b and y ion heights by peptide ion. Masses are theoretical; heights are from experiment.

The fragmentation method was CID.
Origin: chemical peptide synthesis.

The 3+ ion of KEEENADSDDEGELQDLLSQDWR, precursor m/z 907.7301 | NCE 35
691.316 / 100 = y5+; 1015.937 / 85 = b18++
804.400 / 44 = y6+; 959.395 / 31 = b17++
1180.996 / 31 = b21++; 1032.511 / 25 = y8+
361.198 / 24 = y2+; 845.340 / 23 = b15++
1123.483 / 23 = b20++; 604.284 / 21 = y4+
1059.453 / 20 = b19++; 476.225 / 16 = y3+
1273.654 / 16 = y10+; 1160.569 / 13 = y9+
781.310 / 12 = b14++; 917.484 / 11 = y7+
816.337 / 10 = b7+; 724.768 / 9 = b13++
1448.530 / 8 = b13+; 1018.396 / 7 = b9+
637.330 / 6 = y10++; 701.310 / 6 = b6+
953.427 / 5 = y16++; 1262.465 / 5 = b11+
794.884 / 4 = y13++; 852.397 / 4 = y14++
1010.940 / 4 = y17++; 516.230 / 3 = b4+
580.788 / 3 = y9++; 730.362 / 3 = y12++
1133.423 / 3 = b10+; 1561.614 / 3 = b14+
516.759 / 2 = y8++; 630.273 / 2 = b5+
631.736 / 2 = b11++; 1046.459 / 2 = y18++
1103.480 / 2 = y19++; 459.246 / 1 = y7++
567.215 / 1 = b10++; 660.247 / 1 = b12++
1232.523 / 1 = y21++; 1319.487 / 1 = b12+
1402.696 / 1 = y11+; 1689.672 / 1 = b15+

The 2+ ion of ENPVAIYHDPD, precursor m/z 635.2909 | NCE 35
646.247 / 100 = y5+; 513.748 / 49 = y9++
759.331 / 49 = y6+; 1026.489 / 46 = y9+
830.368 / 41 = y7+; 624.335 / 25 = b6+
415.688 / 24 = y7++; 483.183 / 16 = y4+
1039.484 / 16 = b9+; 346.124 / 12 = y3+
511.251 / 12 = b5+; 568.772 / 9 = b10++
924.457 / 9 = b8+; 231.098 / 8 = y2+
244.093 / 7 = b2+; 440.214 / 7 = b4+
787.398 / 7 = b7+; 323.627 / 4 = y5++
520.246 / 4 = b9++; 929.436 / 4 = y8+
570.770 / 3 = y10++; 462.732 / 2 = b8++
465.222 / 2 = y8++; 341.146 / 1 = b3+

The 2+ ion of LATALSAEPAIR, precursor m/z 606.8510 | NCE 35
743.405 / 100 = y7+; 456.293 / 61 = y4+
656.373 / 50 = y6+; 585.336 / 40 = y5+
856.489 / 34 = y8+; 470.297 / 28 = b5+
757.409 / 28 = b8+; 557.329 / 18 = b6+
927.526 / 15 = y9+; 357.213 / 14 = b4+
628.366 / 13 = b7+; 286.176 / 10 = b3+
1038.583 / 9 = b11+; 428.748 / 2 = y8++
464.267 / 2 = y9++; 175.119 / 1 = y1+
288.203 / 1 = y2+; 925.499 / 1 = b10+

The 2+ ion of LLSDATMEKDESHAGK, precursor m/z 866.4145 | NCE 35
753.330 / 100 = y14++; 652.301 / 58 = y12++
1233.567 / 50 = b11+; 743.332 / 49 = y7+
1232.558 / 49 = y11+; 793.362 / 48 = b15++
1104.524 / 47 = b10+; 1000.469 / 43 = y9+
1131.510 / 38 = y10+; 628.305 / 37 = y6+
499.262 / 32 = y5+; 1303.595 / 27 = y12+
1457.658 / 25 = b13+; 764.851 / 21 = b14++
729.332 / 20 = b13++; 709.814 / 18 = y13++
809.872 / 18 = y15++; 1505.654 / 15 = y14+
1528.695 / 14 = b14+; 601.319 / 12 = b6+
500.271 / 10 = b5+; 275.171 / 9 = y3+
429.234 / 9 = b4+; 1320.599 / 9 = b12+
412.230 / 8 = y4+; 617.287 / 7 = b11++
989.497 / 6 = b9+; 871.427 / 5 = y8+
552.766 / 3 = b10++; 566.259 / 3 = y10++
616.782 / 3 = y11++; 732.360 / 3 = b7+
1418.622 / 3 = y13+; 314.207 / 2 = b3+
1585.716 / 2 = b15+; 495.252 / 1 = b9++

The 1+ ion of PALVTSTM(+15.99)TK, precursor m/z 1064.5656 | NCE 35
684.323 / 100 = y6+; 583.276 / 45 = y5+
783.392 / 45 = y7+; 918.460 / 30 = b9+
896.476 / 29 = y8+; 496.244 / 25 = y4+
482.297 / 23 = b5+; 817.412 / 23 = b8+
569.329 / 15 = b6+; 670.377 / 14 = b7+
395.196 / 13 = y3+; 381.250 / 12 = b4+
967.513 / 7 = y9+